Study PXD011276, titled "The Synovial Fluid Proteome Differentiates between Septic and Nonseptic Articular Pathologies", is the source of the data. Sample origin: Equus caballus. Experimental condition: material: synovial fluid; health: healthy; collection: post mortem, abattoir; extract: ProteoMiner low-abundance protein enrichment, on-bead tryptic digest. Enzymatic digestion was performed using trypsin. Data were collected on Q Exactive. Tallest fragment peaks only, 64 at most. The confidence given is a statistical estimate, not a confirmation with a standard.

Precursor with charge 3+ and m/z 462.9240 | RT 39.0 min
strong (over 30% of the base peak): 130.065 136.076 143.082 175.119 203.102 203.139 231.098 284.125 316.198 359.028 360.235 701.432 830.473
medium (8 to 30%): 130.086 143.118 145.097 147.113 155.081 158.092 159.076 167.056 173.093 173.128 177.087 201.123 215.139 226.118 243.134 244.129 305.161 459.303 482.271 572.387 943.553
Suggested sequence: AAATELEELVGKR
Confidence: very strong
Elemental formula: C59H103N17O21
Calculated monoisotopic mass: 1385.7514 Da
Intensity explained: 39%
Cleavages seen: 8 of 12
Protein match: Vitamin D-binding protein (GC, F6T0P6)
Protein positions: 447-459
Species: Equus caballus
Neutral mass: 1385.750 Da
Order not shown by the fragments: A3-E5, G11-K12
Marked peaks: y1 at 175.119, b2 at 143.082, y7 at 830.473, y3 at 360.235, y6 at 701.432, y8 at 943.553, y4 at 459.303, y5 at 572.387, int. AAT-H2O at 226.118, int. AAT at 244.129, y1-NH3 at 158.092